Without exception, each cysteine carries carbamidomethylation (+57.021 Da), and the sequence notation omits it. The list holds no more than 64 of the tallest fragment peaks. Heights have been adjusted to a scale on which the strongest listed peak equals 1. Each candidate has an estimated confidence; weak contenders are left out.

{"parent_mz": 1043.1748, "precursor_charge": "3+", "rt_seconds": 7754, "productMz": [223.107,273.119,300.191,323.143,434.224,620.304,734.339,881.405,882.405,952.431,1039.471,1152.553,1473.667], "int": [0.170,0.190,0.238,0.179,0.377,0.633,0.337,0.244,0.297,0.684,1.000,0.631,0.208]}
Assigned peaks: y4+ (434.224), y7+ (734.339), y8+ (881.405), y9+ (952.431), y10+ (1039.471), y11+ (1152.553), y14+ (1473.667), b3+ (300.191), int(QSG) (273.119)
Sequence: TVVSEGSGDPVQSGQLISYALSAFNADTGEK (prob. 90%)
Molecular formula: C134H211N35O51
Theoretical neutral mass: 3126.4993 Da
Share of listed intensity explained: 75%
Cleavages seen: 8 of 30
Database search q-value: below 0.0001
Neutral mass: 3126.503 Da
Order not shown by the fragments: T1-V3, S4-I17, S18-A20, N25-D27, T28-K31

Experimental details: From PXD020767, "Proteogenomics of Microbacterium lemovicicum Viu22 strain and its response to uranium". The sample under study is from Microbacterium sp. LEw-1055. Recorded for this sample: strain: Viu22. Protein cleavage by trypsin. Measured on Q Exactive HF.